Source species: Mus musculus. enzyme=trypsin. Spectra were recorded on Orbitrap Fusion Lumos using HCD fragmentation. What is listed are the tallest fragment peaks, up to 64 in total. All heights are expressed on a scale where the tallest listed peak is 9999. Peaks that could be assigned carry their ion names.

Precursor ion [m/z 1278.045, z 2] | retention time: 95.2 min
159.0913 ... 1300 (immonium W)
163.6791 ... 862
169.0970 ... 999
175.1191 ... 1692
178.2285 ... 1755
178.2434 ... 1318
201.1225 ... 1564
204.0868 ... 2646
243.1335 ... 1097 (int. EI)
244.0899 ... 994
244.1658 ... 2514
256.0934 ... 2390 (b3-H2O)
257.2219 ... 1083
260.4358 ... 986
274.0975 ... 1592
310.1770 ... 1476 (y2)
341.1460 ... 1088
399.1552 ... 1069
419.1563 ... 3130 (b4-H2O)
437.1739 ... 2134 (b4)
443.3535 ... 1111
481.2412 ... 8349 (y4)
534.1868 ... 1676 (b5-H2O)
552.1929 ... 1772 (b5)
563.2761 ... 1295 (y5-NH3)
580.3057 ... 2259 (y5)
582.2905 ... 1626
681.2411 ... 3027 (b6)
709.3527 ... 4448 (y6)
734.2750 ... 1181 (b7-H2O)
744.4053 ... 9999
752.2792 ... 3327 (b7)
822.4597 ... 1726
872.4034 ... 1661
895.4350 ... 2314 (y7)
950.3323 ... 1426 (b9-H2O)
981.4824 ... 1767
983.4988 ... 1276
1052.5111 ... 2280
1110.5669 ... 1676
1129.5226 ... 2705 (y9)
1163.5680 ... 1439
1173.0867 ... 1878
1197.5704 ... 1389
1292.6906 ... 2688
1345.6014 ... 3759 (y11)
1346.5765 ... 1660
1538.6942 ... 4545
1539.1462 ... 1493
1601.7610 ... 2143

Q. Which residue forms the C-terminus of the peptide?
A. Lysine, i.e. K.

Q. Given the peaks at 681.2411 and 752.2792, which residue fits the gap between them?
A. The step is 71.0381; alanine (A) has residue mass 71.0371 and matches it.

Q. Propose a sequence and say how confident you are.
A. [+42.0106]-SGSYDEASEEITDSFWEVGNYK (very strong, 99%)

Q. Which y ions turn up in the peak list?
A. y2, y4, y5, y6, y7, y9 and y11.

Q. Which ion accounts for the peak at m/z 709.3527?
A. m/z 709.3527 is y6: the last 6 residues (EVGNYK), charge 1+.

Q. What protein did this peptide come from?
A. Protein kinase C and casein kinase substrate in neurons protein 1 (Pacsin1, Q61644), residues 2 to 23.

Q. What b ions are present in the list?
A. b4, b5, b6 and b7.